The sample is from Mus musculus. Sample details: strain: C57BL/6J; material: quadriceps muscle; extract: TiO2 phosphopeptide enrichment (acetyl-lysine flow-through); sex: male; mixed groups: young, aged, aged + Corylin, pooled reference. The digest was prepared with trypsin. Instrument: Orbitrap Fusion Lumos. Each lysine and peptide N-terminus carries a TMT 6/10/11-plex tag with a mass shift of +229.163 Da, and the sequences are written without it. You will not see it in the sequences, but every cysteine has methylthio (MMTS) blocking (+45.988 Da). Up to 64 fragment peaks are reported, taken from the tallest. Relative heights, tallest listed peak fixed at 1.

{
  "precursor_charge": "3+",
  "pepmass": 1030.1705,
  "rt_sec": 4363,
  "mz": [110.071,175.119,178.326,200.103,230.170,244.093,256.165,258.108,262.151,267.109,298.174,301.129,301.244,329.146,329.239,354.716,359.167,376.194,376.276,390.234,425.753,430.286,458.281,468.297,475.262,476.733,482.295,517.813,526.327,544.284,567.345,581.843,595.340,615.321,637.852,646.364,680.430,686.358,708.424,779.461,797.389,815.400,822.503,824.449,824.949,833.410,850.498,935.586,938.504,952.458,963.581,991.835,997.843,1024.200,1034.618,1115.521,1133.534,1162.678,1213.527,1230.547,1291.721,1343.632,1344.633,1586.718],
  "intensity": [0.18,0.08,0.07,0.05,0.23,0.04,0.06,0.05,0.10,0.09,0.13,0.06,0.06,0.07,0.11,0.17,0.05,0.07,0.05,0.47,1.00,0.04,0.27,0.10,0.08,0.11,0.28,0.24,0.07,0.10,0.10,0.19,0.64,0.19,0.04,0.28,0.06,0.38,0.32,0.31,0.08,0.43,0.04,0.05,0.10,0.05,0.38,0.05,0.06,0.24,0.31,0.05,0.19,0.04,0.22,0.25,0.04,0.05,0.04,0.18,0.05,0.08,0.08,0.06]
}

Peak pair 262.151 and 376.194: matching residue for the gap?
The residue matching the gap of 114.043 is asparagine (N), residue mass 114.043.

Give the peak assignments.
175.119,y_1
262.151,y_2
376.194,y_3
475.262,y_4
329.239,b_1
458.281,b_2
595.340,b_3
298.174,b_3²⁺
708.424,b_4
354.716,b_4²⁺
779.461,b_5
390.234,b_5²⁺
850.498,b_6
425.753,b_6²⁺
963.581,b_7
482.295,b_7²⁺
1034.618,b_8
517.813,b_8²⁺
1162.678,b_9
581.843,b_9²⁺
1291.721,b_10
646.364,b_10²⁺
824.449,b_13²⁺
938.504,b_15²⁺
359.167,y_3-NH3
544.284,y_5-H3PO4
615.321,y_6-H3PO4
686.358,y_7-H3PO4
815.400,y_8-H3PO4
952.458,y_9-H3PO4
476.733,y_9-H3PO4²⁺
1115.521,y_10-H3PO4
1230.547,y_11-H3PO4
1343.632,y_12-H3PO4
1586.718,y_14-H3PO4
637.852,b_10-NH3²⁺
301.244,a_1
430.286,a_2
567.345,a_3
680.430,a_4
822.503,a_6
935.586,a_7
200.103,int AQ
244.093,int NE
256.165,int IAA
258.108,int QE
267.109,int EH
301.129,int YH
329.146,int AQE
110.071,immonium H
230.170,tag ion
1344.633,y_12-H3PO4 M+1

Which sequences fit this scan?
VEHIAALAQELNELDYHEAAS(+79.97)VNSR 99%

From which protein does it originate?
Alpha-actinin-3 (Actn3, O88990), residues 464 to 488.